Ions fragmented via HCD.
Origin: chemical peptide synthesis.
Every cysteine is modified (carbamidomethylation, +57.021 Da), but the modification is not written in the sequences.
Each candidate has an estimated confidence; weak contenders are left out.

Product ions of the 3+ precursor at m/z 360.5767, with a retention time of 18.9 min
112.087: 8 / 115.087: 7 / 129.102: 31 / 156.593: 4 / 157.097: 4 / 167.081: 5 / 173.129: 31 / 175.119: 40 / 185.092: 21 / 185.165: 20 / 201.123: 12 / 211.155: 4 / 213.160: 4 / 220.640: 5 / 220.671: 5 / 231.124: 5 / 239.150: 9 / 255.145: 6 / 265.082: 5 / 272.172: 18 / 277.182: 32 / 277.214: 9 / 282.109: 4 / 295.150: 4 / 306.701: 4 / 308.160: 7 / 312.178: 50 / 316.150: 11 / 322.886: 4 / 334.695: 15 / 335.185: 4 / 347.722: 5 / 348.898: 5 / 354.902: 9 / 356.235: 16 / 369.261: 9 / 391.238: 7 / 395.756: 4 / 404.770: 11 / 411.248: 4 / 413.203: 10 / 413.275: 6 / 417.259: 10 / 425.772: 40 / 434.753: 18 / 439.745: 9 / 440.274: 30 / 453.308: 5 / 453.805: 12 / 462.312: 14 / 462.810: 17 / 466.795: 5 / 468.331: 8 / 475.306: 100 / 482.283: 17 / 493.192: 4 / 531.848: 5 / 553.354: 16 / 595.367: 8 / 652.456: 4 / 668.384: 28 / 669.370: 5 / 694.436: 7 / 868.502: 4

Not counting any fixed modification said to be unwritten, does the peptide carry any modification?
Modifications to report: none.

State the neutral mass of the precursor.
Using (m/z − 1.00728) × 3, the mass is 1078.708 Da.

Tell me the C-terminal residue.
That is arginine (R).

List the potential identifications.
1) LVRVLARPR - 99%

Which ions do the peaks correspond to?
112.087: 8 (R-NH3 immonium) / 115.087: 7 (unassigned) / 129.102: 31 (unassigned) / 156.593: 4 (unassigned) / 157.097: 4 (unassigned) / 167.081: 5 (unassigned) / 173.129: 31 (unassigned) / 175.119: 40 (y1) / 185.092: 21 (unassigned) / 185.165: 20 (a2) / 201.123: 12 (unassigned) / 211.155: 4 (unassigned) / 213.160: 4 (b2) / 220.640: 5 (unassigned) / 220.671: 5 (unassigned) / 231.124: 5 (unassigned) / 239.150: 9 (unassigned) / 255.145: 6 (y2-NH3) / 265.082: 5 (unassigned) / 272.172: 18 (y2) / 277.182: 32 (unassigned) / 277.214: 9 (unassigned) / 282.109: 4 (unassigned) / 295.150: 4 (unassigned) / 306.701: 4 (y5^2+) / 308.160: 7 (unassigned) / 312.178: 50 (unassigned) / 316.150: 11 (unassigned) / 322.886: 4 (unassigned) / 334.695: 15 (unassigned) / 335.185: 4 (unassigned) / 347.722: 5 (y6-NH3^2+) / 348.898: 5 (unassigned) / 354.902: 9 (precursor-NH3^3+) / 356.235: 16 (y6^2+) / 369.261: 9 (b3) / 391.238: 7 (unassigned) / 395.756: 4 (unassigned) / 404.770: 11 (unassigned) / 411.248: 4 (y3-NH3) / 413.203: 10 (unassigned) / 413.275: 6 (unassigned) / 417.259: 10 (unassigned) / 425.772: 40 (y7-NH3^2+) / 434.753: 18 (unassigned) / 439.745: 9 (unassigned) / 440.274: 30 (unassigned) / 453.308: 5 (b8^2+) / 453.805: 12 (unassigned) / 462.312: 14 (unassigned) / 462.810: 17 (unassigned) / 466.795: 5 (unassigned) / 468.331: 8 (b4) / 475.306: 100 (y8-NH3^2+) / 482.283: 17 (y4-NH3) / 493.192: 4 (unassigned) / 531.848: 5 (unassigned) / 553.354: 16 (unassigned) / 595.367: 8 (y5-NH3) / 652.456: 4 (b6) / 668.384: 28 (unassigned) / 669.370: 5 (unassigned) / 694.436: 7 (y6-NH3) / 868.502: 4 (unassigned)
Probably co-isolated: DPSLDLKHR, charge 3, m/z 360.86; its peaks: y2 312.18, b4 413.20, y3 440.27, y4 553.35, y5 668.38, y7 868.50